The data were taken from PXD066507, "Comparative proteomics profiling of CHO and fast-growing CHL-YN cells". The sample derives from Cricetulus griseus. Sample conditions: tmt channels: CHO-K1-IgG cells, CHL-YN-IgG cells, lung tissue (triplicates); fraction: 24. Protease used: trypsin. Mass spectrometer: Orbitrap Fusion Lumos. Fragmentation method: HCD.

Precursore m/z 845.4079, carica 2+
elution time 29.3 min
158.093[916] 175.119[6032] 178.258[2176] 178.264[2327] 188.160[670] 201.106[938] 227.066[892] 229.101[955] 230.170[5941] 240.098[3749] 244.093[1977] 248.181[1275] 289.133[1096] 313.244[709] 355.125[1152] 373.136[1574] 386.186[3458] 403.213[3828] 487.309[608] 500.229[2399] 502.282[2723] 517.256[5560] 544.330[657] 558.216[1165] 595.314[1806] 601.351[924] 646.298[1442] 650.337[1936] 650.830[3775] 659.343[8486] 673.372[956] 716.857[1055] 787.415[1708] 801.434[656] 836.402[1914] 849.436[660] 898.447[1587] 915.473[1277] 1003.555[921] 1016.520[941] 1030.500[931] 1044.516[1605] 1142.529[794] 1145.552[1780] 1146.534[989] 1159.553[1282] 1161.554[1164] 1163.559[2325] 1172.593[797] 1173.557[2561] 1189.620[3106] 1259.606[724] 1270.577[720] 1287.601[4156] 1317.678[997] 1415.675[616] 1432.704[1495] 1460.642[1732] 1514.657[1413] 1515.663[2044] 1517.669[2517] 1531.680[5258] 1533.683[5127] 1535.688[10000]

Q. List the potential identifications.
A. [Acetyl]-SQDQGEK[TMT6plex]ENPMR (99%)

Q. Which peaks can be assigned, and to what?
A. 158.093 (y1-NH3), 175.119 (y1), 201.106 (internal PM-CO), 229.101 (internal PM), 230.170 (tag ion), 240.098 (b2-H2O), 244.093 (internal QD), 289.133 (y2-NH3), 355.125 (b3-H2O), 373.136 (b3), 386.186 (y3-NH3), 403.213 (y3), 487.309 (internal EK[TMT6plex]), 500.229 (y4-NH3), 502.282 (y6++), 517.256 (y4), 544.330 (internal GEK[TMT6plex]), 558.216 (b5), 595.314 (y8++), 601.351 (internal K[TMT6plex]EN), 646.298 (y5), 650.337 (y9-H2O++), 650.830 (y9-NH3++), 659.343 (y9++), 673.372 (internal GEK[TMT6plex]E), 716.857 (y10++), 836.402 (parent-H2O++), 1003.555 (y6), 1016.520 (a7), 1044.516 (b7), 1172.593 (y8-NH3), 1173.557 (b8), 1189.620 (y8), 1259.606 (a9), 1270.577 (b9-NH3), 1287.601 (b9), 1317.678 (y9), 1415.675 (y10-NH3), 1432.704 (y10)